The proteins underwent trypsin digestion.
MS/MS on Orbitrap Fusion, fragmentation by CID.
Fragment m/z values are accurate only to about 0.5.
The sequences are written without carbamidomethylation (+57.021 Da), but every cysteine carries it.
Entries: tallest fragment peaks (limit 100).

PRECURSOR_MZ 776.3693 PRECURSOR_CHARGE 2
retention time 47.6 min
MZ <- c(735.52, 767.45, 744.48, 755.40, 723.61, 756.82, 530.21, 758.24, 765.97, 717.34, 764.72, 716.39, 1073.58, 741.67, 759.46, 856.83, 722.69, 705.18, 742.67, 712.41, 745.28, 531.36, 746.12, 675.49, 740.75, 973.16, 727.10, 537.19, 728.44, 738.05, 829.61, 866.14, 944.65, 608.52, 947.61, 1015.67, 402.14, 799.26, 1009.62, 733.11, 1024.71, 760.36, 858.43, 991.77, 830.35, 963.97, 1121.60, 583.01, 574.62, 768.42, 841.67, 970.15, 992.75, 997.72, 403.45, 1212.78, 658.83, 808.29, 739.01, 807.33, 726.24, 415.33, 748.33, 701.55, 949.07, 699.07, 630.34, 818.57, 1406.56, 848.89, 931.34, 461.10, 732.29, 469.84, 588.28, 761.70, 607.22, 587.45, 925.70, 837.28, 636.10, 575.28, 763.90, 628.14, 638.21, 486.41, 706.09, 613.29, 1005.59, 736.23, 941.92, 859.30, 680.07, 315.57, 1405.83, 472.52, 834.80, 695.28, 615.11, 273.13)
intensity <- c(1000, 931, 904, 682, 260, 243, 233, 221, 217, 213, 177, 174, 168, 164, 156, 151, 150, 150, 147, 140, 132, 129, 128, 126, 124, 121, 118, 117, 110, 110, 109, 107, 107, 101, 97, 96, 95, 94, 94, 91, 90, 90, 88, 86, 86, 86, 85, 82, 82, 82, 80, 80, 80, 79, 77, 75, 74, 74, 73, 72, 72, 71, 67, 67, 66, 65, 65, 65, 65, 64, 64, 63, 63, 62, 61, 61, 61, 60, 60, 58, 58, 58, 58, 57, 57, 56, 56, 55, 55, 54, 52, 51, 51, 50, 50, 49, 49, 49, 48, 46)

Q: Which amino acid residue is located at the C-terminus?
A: Arginine, written R.

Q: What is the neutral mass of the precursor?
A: That works out to 1550.724 Da: (m/z − 1.00728) × 2.

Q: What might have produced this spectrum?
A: EM[Oxidation]SDEDIWKLNR
Match confidence: confident

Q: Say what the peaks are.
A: {"y3": 402.14, "y4": 530.21, "y5": 716.39, "y6": 829.61, "y6++": 415.33, "y7": 944.65, "y8": 1073.58, "y8++": 537.19, "b4-H2O": 461.10, "b6-H2O": 705.18, "a7": 808.29, "precursor-H2O++": 767.45, "b6-H2O isotope": 706.09}

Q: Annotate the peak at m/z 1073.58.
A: The peak at m/z 1073.58 is assigned to y8, which represents the last 8 residues (EDIWKLNR), charge 1+.

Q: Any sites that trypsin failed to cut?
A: Missed cleavage count: 1; located after K9.

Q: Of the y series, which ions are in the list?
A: y3, y4, y5, y6, y7 and y8.